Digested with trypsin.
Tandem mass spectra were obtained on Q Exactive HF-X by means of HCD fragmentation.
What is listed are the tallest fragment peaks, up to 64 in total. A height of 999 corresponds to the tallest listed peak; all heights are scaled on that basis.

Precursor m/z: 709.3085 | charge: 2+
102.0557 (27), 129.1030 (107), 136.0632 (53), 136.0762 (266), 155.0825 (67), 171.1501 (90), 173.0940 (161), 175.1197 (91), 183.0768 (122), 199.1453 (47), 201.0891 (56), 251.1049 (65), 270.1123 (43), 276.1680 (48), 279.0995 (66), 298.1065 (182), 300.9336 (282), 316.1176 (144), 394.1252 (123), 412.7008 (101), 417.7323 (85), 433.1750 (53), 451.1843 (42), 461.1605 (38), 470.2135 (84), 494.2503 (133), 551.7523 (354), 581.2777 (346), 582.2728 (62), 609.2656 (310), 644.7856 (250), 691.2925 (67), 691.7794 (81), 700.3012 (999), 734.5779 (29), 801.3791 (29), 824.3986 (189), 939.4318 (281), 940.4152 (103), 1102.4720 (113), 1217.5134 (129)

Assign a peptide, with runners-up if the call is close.
1) EADYDDKSSMTR: 0.99

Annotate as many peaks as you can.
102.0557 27 a1
129.1030 107 unassigned
136.0632 53 unassigned
136.0762 266 immonium Y
155.0825 67 unassigned
171.1501 90 unassigned
173.0940 161 a2
175.1197 91 y1
183.0768 122 b2-H2O
199.1453 47 unassigned
201.0891 56 b2
251.1049 65 int. DY-CO
270.1123 43 unassigned
276.1680 48 y2
279.0995 66 int. DY
298.1065 182 b3-H2O
300.9336 282 unassigned
316.1176 144 b3
394.1252 123 int. DYD
412.7008 101 y7++
417.7323 85 unassigned
433.1750 53 unassigned
451.1843 42 unassigned
461.1605 38 b4-H2O
470.2135 84 y8++
494.2503 133 y4
551.7523 354 y9++
581.2777 346 y5
582.2728 62 unassigned
609.2656 310 y10++
644.7856 250 y11++
691.2925 67 unassigned
691.7794 81 unassigned
700.3012 999 precursor-H2O++
734.5779 29 unassigned
801.3791 29 unassigned
824.3986 189 y7
939.4318 281 y8
940.4152 103 unassigned
1102.4720 113 y9
1217.5134 129 y10

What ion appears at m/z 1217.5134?
Peak at m/z 1217.5134, assigned y10: the last 10 residues (DYDDKSSMTR), charge 1+.

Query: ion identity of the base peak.
m/z 700.3012 is assigned as precursor-H2O++, that is, the whole peptide after loss of water.

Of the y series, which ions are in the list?
y1, y2, y4, y5, y7, y8, y9, y10 and y11.

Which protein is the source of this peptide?
NAD(P)H-binding protein (KII88_00285, A0AB35FWQ4, Leuconostoc gelidum), residues 50 to 61 (other genes whose proteins hold it: 2).